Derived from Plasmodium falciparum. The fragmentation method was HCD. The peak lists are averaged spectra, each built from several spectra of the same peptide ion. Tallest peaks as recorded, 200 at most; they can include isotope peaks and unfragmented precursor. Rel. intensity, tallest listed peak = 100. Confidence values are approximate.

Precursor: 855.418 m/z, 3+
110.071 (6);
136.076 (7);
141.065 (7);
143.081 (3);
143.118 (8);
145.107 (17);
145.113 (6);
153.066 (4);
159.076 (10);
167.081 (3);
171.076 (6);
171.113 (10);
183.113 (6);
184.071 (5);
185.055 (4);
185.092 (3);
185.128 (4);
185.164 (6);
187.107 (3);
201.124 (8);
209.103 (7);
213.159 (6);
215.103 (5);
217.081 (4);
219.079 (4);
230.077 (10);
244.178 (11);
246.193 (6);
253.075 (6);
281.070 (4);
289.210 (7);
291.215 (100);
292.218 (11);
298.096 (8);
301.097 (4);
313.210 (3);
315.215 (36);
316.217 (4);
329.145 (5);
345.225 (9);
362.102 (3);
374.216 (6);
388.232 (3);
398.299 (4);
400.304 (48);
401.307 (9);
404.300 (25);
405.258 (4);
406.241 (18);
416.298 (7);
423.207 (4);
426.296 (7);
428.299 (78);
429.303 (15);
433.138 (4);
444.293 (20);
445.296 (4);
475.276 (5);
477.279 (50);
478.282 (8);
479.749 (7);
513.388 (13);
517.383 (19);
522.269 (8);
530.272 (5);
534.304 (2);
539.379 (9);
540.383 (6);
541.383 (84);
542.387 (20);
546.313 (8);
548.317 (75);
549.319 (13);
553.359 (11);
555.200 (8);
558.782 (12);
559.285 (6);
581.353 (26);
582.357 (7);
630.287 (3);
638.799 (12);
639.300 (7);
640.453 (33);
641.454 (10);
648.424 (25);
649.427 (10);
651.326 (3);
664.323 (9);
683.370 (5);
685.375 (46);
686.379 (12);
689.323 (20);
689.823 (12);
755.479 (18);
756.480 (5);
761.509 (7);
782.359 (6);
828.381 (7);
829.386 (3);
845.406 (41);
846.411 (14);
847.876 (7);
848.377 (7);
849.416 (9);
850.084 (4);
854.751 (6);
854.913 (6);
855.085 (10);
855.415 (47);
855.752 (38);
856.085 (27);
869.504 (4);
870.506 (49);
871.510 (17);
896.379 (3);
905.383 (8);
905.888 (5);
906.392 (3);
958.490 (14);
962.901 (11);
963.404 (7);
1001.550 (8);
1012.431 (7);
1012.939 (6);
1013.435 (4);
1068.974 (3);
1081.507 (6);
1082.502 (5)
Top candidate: (itraq4)-VAILVDDMADTC(cam)GTIC(cam)HAADK(itraq4) - 99%
Intensity explained: 75%
Assignments: imm H (110.071), int GT-H2O (141.065), int AA (143.081), tag ion (145.107), int GT (159.076), int AI (185.128), int LV-CO (185.164), int VD-CO (187.107), int HA (209.103), int LV (213.159), int VD (215.103), int DT (217.081), b1 (244.178), y1 (291.215), y1 iso1 (292.218), int C(cam)H (298.096), b2 (315.215), b2 iso1 (316.217), int DDM (362.102), y2-H2O (388.232), a3 (400.304), a3 iso1 (401.307), y2 (406.241), y6++ (423.207), b3 (428.299), b3 iso1 (429.303), int DDMA (433.138), y3 (477.279), y3 iso1 (478.282), y7++ (479.749), a4 (513.388), y8++ (530.272), b4 (541.383), b4 iso1 (542.387), y4 (548.317), y4 iso1 (549.319), y9++ (558.782), y9++ iso1 (559.285), y10-NH3++ (630.287), y10++ (638.799), y10++ iso1 (639.300), b5 (640.453), b5 iso1 (641.454), y5 (685.375), y5 iso1 (686.379), y11++ (689.323), y11++ iso1 (689.823), b6 (755.479), b6 iso1 (756.480), y13++ (782.359), y6-NH3 (828.381), y6-NH3 iso1 (829.386), y6 (845.406), y6 iso1 (846.411), y14++ (847.876), y14++ iso1 (848.377), p-H2O+++ (849.416), p+++ (855.415), p+++ iso1 (855.752), p+++ iso2 (856.085), b7 (870.506), b7 iso1 (871.510), y15-H2O++ (896.379), y15++ (905.383), y15++ iso1 (905.888), y15++ iso2 (906.392), y7 (958.490), y16++ (962.901), y16++ iso1 (963.404), b8 (1001.550), y17++ (1012.431), y17++ iso1 (1012.939), y17++ iso2 (1013.435), y18++ (1068.974)